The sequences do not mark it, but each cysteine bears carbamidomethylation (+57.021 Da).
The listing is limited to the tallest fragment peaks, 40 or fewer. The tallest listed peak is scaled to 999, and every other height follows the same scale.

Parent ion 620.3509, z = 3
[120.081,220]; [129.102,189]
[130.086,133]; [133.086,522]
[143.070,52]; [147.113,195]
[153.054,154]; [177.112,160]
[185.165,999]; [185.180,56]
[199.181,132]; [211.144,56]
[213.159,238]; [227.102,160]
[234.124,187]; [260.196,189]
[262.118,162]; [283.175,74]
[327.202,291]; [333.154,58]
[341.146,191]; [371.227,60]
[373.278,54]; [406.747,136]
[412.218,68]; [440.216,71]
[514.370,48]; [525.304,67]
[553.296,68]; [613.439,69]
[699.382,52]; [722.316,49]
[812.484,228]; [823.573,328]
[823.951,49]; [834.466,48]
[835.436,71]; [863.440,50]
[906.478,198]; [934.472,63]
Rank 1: no confident match
Neutral mass: 1858.031 Da

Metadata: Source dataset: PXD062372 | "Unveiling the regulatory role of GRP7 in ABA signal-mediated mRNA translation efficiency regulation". This sample is of Arabidopsis thaliana origin. Experimental condition: material: seedlings, 3 days old; strain: Col-0; genotype: pACTIN2::FLAG-eL18y transgenic; extract: anti-FLAG immunoprecipitate; method: in-gel digest, nanoLC-MS/MS Q Exactive. Digestion was done with trypsin. The technique used to fragment the peptides was HCD.